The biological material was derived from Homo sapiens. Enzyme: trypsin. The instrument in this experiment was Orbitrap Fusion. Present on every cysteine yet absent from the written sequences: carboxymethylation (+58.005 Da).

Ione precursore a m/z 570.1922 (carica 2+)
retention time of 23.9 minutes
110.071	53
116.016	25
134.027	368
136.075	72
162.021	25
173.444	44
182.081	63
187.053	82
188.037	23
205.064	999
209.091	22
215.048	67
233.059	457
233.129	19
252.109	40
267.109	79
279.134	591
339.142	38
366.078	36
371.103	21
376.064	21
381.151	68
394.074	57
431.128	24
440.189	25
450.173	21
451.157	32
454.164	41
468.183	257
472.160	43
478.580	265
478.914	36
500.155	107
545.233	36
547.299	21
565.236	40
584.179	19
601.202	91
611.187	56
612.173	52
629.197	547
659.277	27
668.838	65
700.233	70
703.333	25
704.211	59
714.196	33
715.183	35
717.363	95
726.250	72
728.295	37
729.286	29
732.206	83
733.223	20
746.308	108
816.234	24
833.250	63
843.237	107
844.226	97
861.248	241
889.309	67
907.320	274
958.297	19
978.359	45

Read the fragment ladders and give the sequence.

The neutral mass calculated from the precursor m/z 570.1922 and charge 2+ is 1138.370 Da.

y ions read from the C-terminal end; the starting point is water plus a proton (19.018):
y1 182.081: +163.063 = Y
y2 279.134: +97.053 = P
y4 545.233: +266.099 = a gap (could be E + H, in either order)
y5 659.277: +114.044 = N
y6 746.308: +87.031 = S
y7 907.320: +161.012 = C(+58.01)
y8 978.359: +71.039 = A
Interval from the last y ion to the full peptide (MH+): 161.02 = C(+58.01)

Series: b; read from: N-terminus; start: a proton (1.007):
b2 233.059: +232.052 = a gap (could be A + C(+58.01), in either order)
b3 394.074: +161.015 = C(+58.01)
b ion 732.206: +338.132 = a gap (residues unknown)
b ion 861.248: +129.042 = E
b ion 958.297: +97.049 = P
From the last b ion to the whole peptide (MH+, less water): 163.07 = Y

From b 732.206, y 545.233 and the neutral mass: 137.05 = H

With a calculated mass of 1138.370 Da, CACSNHEPY is the matched peptide.

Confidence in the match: 0.99
Fragment annotation:
  205.064 a_2
  279.134 y_2
  233.059 b_2
  134.027 a_1
  907.320 y_7
  468.183 internal SNHE
  861.248 b_7
  746.308 y_6
  500.155 internal CSNH
  843.237 b_7-H2O
  844.226 b_7-NH3
  732.206 b_6
  267.109 internal HE
  136.075 immonium Y
  381.151 internal NHE
  889.309 y_7-H2O
  215.048 b_2-H2O
  833.250 a_7
  182.081 y_1
  704.211 a_6
  394.074 b_3
  110.071 immonium H
  978.359 y_8
  454.164 y_7++
  252.109 internal NH
  339.142 internal SNH
  728.295 y_6-H2O
  366.078 a_3
  545.233 y_4
  715.183 b_6-NH3
  714.196 b_6-H2O
  729.286 y_6-NH3
  659.277 y_5
  431.128 b_7++
  376.064 b_3-H2O
  958.297 b_8